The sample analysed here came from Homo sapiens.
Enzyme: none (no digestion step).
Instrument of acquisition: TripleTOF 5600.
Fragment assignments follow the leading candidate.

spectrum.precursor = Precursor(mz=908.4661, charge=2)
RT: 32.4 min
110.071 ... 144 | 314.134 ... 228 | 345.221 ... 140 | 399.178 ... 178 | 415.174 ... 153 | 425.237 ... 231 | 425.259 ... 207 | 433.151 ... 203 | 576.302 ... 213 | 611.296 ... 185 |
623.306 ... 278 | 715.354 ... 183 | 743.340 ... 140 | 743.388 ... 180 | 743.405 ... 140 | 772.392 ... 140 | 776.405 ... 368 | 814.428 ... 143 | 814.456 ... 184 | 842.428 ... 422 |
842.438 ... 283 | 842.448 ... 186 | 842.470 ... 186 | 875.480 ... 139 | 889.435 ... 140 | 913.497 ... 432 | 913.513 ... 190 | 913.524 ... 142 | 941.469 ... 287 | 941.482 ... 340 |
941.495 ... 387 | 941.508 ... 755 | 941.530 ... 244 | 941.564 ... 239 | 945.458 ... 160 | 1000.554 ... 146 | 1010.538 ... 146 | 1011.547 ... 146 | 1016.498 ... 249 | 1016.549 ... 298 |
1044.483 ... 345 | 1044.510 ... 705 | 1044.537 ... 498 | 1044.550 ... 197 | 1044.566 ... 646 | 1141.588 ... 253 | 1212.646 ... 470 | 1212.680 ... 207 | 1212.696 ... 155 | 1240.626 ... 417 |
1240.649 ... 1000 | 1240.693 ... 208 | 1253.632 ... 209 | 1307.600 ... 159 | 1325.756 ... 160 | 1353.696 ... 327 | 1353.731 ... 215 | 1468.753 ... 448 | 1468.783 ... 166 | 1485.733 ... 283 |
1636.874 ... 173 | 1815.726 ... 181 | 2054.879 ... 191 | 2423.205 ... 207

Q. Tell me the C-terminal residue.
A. Aspartate [D].

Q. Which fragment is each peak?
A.
* 576.30 = y5
* 772.39 = y7
* 743.39 = b7
* 842.44 = b8
* 941.51 = b9
* 1044.51 = b10
* 1141.59 = b11
* 1240.63 = b12
* 1353.73 = b13
* 1468.75 = b14
* 814.43 = y15-H2O++
* 776.41 = b15-H2O++
* 814.46 = a8
* 913.51 = a9
* 1212.65 = a12
* 425.24 = int PVID

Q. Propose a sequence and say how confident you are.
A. IGRDETAVVCPVIDTID
P(correct): 99%

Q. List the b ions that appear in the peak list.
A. b7, b8, b9, b10, b11, b12, b13 and b14.

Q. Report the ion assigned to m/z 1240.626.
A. The annotation at m/z 1240.626 is b12, which stands for the first 12 residues (IGRDETAVVCPV), charge 1+.

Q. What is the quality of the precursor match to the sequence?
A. From the calculated m/z, 908.4615, an error of +5.1 ppm follows.